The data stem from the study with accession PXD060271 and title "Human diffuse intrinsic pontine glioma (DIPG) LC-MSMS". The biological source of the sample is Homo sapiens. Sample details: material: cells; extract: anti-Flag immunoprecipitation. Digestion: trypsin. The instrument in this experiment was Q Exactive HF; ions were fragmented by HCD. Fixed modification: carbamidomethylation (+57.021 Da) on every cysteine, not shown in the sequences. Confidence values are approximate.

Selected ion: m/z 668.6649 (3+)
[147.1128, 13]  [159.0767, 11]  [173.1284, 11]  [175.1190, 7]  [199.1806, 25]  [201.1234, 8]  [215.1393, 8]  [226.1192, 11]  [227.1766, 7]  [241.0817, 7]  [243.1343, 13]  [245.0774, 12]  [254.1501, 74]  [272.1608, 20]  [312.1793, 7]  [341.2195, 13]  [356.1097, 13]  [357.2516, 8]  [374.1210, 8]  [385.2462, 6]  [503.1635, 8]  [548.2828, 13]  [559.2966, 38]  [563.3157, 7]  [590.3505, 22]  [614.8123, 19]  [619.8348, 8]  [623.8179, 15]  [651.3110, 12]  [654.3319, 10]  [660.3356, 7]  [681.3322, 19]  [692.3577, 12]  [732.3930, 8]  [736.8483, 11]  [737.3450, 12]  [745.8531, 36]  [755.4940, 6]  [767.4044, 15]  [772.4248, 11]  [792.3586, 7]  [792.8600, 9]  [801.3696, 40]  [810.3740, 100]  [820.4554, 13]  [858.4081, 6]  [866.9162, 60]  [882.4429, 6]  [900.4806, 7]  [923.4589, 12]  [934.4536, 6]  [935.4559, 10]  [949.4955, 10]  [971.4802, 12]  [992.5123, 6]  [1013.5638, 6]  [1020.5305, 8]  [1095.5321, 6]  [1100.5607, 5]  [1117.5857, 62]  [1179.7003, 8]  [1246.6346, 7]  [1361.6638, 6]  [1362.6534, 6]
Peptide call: not identified